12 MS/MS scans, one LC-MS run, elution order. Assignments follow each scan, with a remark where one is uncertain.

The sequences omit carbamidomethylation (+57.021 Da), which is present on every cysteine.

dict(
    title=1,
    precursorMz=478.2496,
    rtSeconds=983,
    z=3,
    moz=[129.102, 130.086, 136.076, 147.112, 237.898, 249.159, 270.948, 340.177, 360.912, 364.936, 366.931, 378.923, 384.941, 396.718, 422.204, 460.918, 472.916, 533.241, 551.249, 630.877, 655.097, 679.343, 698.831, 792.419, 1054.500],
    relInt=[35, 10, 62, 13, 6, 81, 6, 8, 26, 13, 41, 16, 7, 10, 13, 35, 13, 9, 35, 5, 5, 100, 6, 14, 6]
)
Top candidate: unidentified

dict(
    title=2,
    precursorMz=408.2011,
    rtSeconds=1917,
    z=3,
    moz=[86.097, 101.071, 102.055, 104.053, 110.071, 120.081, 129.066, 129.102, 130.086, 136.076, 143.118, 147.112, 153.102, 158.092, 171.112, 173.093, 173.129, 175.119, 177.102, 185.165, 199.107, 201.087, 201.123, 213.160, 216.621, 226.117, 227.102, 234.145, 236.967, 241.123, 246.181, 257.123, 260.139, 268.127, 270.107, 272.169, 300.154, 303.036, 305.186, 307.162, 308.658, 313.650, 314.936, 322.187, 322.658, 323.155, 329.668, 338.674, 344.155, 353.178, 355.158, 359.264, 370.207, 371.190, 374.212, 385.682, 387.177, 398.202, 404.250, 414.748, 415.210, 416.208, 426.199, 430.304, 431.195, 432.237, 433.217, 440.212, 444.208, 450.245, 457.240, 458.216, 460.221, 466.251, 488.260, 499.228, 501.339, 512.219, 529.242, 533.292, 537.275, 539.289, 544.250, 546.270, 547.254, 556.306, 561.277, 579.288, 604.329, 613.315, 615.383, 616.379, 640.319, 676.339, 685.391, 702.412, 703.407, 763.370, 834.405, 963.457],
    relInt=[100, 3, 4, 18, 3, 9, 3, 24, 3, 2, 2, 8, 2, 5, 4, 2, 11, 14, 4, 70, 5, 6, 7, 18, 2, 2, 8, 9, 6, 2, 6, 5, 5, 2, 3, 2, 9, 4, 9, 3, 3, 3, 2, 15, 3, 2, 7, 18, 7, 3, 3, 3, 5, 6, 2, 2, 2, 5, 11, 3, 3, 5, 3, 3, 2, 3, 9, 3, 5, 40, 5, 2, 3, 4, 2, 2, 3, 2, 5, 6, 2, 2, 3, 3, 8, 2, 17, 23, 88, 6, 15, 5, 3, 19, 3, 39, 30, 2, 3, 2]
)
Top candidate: MKEASPEQFR, 99%
Matched peaks:
| m/z | ion |
|---|---|
| 101.071 | immonium Q |
| 102.055 | immonium E |
| 104.053 | immonium M |
| 120.081 | immonium F |
| 158.092 | y1-17 |
| 175.119 | y1 |
| 260.139 | b2 |
| 313.650 | b6-18^2 |
| 322.187 | y2 |
| 322.658 | b6^2 |
| 329.668 | y5-18^2 |
| 338.674 | y5^2 |
| 355.158 | int(PEQ) |
| 387.177 | b7^2 |
| 432.237 | y3-18 |
| 433.217 | y3-17 |
| 450.245 | y3 |
| 460.221 | b4 |
| 529.242 | b5-18 |
| 537.275 | y9-18^2 |
| 546.270 | y9^2 |
| 547.254 | b5 |
| 561.277 | y4-18 |
| 579.288 | y4 |
| 676.339 | y5 |
| 763.370 | y6 |
| 834.405 | y7 |
| 963.457 | y8 |

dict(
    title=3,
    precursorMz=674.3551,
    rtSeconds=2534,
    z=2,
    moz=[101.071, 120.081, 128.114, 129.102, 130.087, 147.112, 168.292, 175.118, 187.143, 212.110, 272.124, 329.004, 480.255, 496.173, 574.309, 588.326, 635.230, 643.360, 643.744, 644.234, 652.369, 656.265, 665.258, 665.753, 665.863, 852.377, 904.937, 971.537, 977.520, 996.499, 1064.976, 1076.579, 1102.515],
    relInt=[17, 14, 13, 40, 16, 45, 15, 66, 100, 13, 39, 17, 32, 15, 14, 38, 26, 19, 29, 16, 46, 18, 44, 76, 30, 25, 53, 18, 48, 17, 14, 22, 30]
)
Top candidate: GDVVEFRGQNVK, 90%
Matched peaks:
| m/z | ion |
|---|---|
| 101.071 | immonium Q |
| 120.081 | immonium F |
| 129.102 | y1-18 |
| 130.087 | y1-17 |
| 147.112 | y1 |
| 272.124 | b3 |
| 480.255 | y8-18^2 |
| 588.326 | y10^2 |
| 977.520 | y8 |
| 1076.579 | y9 |
| 1102.515 | b10 |

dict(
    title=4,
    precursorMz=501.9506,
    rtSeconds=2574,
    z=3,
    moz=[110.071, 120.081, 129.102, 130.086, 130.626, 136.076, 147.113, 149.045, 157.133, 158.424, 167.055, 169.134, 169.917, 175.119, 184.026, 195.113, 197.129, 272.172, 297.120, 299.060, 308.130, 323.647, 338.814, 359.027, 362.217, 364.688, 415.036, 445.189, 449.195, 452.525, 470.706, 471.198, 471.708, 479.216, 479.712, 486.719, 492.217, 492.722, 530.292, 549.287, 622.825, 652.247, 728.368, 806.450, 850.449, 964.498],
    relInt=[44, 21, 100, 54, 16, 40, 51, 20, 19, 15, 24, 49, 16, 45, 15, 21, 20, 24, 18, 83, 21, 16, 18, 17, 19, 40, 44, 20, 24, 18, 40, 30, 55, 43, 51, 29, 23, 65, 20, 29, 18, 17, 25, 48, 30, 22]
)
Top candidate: no confident match

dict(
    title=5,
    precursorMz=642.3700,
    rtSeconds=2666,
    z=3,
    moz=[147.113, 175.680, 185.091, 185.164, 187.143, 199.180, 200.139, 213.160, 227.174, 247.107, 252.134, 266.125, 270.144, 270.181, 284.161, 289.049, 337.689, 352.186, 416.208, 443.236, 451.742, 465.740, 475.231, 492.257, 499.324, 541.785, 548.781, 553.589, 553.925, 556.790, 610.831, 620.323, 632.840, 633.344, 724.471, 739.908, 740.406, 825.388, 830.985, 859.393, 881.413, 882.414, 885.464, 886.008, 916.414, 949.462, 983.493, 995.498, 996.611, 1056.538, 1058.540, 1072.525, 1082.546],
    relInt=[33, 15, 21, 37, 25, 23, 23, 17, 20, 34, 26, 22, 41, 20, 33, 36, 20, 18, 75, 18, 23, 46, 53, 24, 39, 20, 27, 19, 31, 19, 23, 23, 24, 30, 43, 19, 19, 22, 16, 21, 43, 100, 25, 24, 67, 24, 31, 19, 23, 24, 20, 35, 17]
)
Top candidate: HQVLSHEVISAPKPIAAK, 70%
Matched peaks:
| m/z | ion |
|---|---|
| 147.113 | y1 |
| 200.139 | y2-18 |
| 266.125 | b2 |
| 416.208 | b7^2 |
| 465.740 | b8^2 |
| 499.324 | y5 |
| 556.790 | b10-18^2 |
| 724.471 | y7 |
| 886.008 | y17-17^2 |

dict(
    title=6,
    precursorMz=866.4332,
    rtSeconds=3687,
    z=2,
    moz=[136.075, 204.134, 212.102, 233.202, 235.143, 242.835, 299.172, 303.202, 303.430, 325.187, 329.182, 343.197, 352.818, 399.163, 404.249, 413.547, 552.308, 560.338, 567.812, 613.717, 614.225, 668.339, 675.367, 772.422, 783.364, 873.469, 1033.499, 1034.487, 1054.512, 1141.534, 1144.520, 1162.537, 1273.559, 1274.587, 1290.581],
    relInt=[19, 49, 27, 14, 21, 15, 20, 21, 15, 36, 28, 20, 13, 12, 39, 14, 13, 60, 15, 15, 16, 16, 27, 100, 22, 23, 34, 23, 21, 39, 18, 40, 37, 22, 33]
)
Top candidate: SHNYAIHYAESVKGR, 35%
Matched peaks:
| m/z | ion |
|---|---|
| 136.075 | immonium Y |
| 675.367 | y6 |
| 1273.559 | b11 |

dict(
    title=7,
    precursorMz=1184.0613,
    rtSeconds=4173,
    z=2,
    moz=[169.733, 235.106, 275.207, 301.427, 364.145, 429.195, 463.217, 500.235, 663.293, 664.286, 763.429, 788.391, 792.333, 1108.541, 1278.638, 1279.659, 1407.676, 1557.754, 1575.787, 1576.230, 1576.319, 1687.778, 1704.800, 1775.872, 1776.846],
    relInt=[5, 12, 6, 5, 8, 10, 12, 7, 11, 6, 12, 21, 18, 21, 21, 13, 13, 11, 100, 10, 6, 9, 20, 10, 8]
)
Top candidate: YALDEAEPAEGITEDSSNTVKK, 90%
Matched peaks:
| m/z | ion |
|---|---|
| 235.106 | b2 |
| 275.207 | y2 |
| 429.195 | int(ALDE) |
| 463.217 | b4 |
| 663.293 | b6 |
| 763.429 | y7 |
| 788.391 | y15^2 |
| 792.333 | b7 |
| 1108.541 | y10 |
| 1278.638 | y12 |
| 1407.676 | y13 |
| 1557.754 | y15-18 |
| 1575.787 | y15 |
| 1687.778 | y16-17 |
| 1704.800 | y16 |
| 1775.872 | y17 |

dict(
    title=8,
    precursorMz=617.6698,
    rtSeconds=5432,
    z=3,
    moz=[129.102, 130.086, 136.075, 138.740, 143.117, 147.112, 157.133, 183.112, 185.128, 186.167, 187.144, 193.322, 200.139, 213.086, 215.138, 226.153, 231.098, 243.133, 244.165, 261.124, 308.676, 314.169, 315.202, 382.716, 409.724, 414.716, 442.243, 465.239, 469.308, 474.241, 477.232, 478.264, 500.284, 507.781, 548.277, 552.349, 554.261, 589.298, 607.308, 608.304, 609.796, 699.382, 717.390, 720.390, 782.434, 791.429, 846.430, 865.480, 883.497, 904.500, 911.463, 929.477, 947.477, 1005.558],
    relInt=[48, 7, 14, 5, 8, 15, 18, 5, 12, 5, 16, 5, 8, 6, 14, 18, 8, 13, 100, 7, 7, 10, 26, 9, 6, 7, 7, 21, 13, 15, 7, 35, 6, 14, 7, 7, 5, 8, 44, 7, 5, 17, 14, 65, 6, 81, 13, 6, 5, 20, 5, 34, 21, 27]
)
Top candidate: GGIKLM(+15.99)TETLALEYAPK, 99%
Matched peaks:
| m/z | ion |
|---|---|
| 129.102 | y1-18 |
| 130.086 | y1-17 |
| 136.075 | immonium Y |
| 147.112 | y1 |
| 157.133 | int(LA-28) |
| 185.128 | int(LA) |
| 187.144 | int(TL-28) |
| 200.139 | a3 |
| 213.086 | int(TE-18) |
| 215.138 | int(TL) |
| 226.153 | b5-18^2 |
| 231.098 | int(TE) |
| 243.133 | int(LE) |
| 244.165 | y2 |
| 261.124 | int(LM(+15.99)) |
| 308.676 | b6^2 |
| 314.169 | int(ALE) |
| 315.202 | y3 |
| 414.716 | b8-18^2 |
| 465.239 | b9-18^2 |
| 469.308 | b5 |
| 474.241 | b9^2 |
| 477.232 | int(ALEY) |
| 478.264 | y4 |
| 552.349 | b6-64 |
| 589.298 | y5-18 |
| 607.308 | y5 |
| 699.382 | b7-18 |
| 717.390 | b7 |
| 720.390 | y6 |
| 782.434 | b8-64 |
| 791.429 | y7 |
| 846.430 | b8 |
| 904.500 | y8 |
| 929.477 | b9-18 |
| 947.477 | b9 |
| 1005.558 | y9 |

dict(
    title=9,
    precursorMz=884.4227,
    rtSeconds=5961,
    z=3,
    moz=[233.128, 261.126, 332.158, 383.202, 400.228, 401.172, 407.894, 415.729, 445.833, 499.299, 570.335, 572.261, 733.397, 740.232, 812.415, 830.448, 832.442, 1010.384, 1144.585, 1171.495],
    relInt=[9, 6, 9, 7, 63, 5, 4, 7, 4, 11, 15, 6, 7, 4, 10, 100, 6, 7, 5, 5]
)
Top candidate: AQDGDILVAGGM(+15.99)ESM(+15.99)SNIPYAVPAGR, 60%
Matched peaks:
| m/z | ion |
|---|---|
| 233.128 | int(PY-28) |
| 261.126 | int(PY) |
| 332.158 | int(PYA) |
| 383.202 | y4-17 |
| 400.228 | y4 |
| 415.729 | y8^2 |
| 499.299 | y5 |
| 570.335 | y6 |
| 733.397 | y7 |
| 812.415 | b8 |
| 830.448 | y8 |

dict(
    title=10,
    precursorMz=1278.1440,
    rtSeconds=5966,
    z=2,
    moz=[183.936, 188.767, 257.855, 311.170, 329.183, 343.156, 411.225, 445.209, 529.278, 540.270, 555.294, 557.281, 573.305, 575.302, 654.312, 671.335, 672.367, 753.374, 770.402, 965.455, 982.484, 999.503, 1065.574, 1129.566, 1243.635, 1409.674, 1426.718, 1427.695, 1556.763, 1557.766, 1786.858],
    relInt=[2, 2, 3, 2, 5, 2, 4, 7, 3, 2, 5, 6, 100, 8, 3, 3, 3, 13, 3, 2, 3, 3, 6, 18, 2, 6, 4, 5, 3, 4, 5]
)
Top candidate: QSIVENVTQGEQIPAM(+15.99)AAVPPTMK, 90%
Matched peaks:
| m/z | ion |
|---|---|
| 311.170 | b3-18 |
| 329.183 | b3 |
| 411.225 | b4-17 |
| 540.270 | b5-17 |
| 555.294 | y5-18 |
| 573.305 | y5 |
| 654.312 | b6-17 |
| 671.335 | b6 |
| 672.367 | y6 |
| 753.374 | b7-17 |
| 770.402 | b7 |
| 982.484 | b9-17 |
| 999.503 | b9 |
| 1065.574 | y11-64 |
| 1129.566 | y11 |
| 1409.674 | b13-17 |
| 1426.718 | b13 |
| 1556.763 | y15 |
| 1557.766 | y15+i |

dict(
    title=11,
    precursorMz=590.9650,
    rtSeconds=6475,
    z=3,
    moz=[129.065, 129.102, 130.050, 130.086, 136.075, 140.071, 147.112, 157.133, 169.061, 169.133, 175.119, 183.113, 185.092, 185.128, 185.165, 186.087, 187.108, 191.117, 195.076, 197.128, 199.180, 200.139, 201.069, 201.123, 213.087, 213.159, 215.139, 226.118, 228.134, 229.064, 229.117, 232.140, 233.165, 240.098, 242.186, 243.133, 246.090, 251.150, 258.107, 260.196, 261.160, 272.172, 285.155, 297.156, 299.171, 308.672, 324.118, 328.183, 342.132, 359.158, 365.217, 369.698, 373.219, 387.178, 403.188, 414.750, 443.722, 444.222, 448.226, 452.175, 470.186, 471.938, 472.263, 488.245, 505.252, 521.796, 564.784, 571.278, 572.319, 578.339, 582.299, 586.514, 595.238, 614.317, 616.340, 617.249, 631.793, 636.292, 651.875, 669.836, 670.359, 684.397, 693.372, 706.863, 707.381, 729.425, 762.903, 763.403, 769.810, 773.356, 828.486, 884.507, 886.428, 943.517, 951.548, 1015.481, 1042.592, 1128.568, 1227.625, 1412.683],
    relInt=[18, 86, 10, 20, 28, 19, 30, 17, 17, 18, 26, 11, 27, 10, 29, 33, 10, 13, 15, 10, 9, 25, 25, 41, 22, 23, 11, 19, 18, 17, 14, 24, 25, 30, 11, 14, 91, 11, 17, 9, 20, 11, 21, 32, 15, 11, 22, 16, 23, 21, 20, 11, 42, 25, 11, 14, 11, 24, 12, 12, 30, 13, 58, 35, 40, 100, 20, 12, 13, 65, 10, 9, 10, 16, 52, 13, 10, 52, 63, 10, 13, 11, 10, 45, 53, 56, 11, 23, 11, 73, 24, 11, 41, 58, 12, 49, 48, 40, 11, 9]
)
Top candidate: MNIGQVLELHMGMAAR, 99%
Matched peaks:
| m/z | ion |
|---|---|
| 175.119 | y1 |
| 229.064 | b2-17 |
| 246.090 | b2 |
| 285.155 | int(NIG) |
| 299.171 | int(IGQ) |
| 387.178 | y7^2 |
| 443.722 | y8^2 |
| 448.226 | y4 |
| 505.252 | y5 |
| 564.784 | y10^2 |
| 614.317 | y11^2 |
| 636.292 | y6 |
| 669.836 | y12-17^2 |
| 706.863 | y13^2 |
| 763.403 | y14^2 |
| 773.356 | y7 |
| 886.428 | y8 |
| 1015.481 | y9 |
| 1128.568 | y10 |
| 1227.625 | y11 |

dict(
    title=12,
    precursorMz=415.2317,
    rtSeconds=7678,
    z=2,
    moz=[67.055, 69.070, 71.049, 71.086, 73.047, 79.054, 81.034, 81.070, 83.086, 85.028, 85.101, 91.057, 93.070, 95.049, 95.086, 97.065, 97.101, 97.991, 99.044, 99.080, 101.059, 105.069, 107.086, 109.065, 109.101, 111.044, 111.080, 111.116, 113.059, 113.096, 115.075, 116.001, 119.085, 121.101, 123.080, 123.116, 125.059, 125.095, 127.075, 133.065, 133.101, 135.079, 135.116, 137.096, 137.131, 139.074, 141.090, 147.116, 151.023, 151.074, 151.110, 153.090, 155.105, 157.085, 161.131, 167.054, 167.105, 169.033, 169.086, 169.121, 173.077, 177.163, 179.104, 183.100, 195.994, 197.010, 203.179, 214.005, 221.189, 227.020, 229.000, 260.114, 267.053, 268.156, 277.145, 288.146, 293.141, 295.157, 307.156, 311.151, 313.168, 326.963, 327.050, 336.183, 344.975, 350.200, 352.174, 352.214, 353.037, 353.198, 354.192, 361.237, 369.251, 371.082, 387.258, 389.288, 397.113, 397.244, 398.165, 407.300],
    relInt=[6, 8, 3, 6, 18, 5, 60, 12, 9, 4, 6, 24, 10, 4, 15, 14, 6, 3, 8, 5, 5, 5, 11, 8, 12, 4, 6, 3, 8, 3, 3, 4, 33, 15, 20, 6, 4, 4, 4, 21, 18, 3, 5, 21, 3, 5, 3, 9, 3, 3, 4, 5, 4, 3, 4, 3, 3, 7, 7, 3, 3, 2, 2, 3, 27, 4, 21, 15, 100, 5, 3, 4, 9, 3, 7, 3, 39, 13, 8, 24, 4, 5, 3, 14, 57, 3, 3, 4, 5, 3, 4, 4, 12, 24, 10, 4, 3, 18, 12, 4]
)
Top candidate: unassigned

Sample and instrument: Sample source (organism): Bacillus atrophaeus ATCC 9372. The sample: strain: ATCC 9372; material: spores; extract: SDS-PAGE single band, trypsin digest. For digestion, trypsin was used. Mass spectrometer: Q Exactive HF.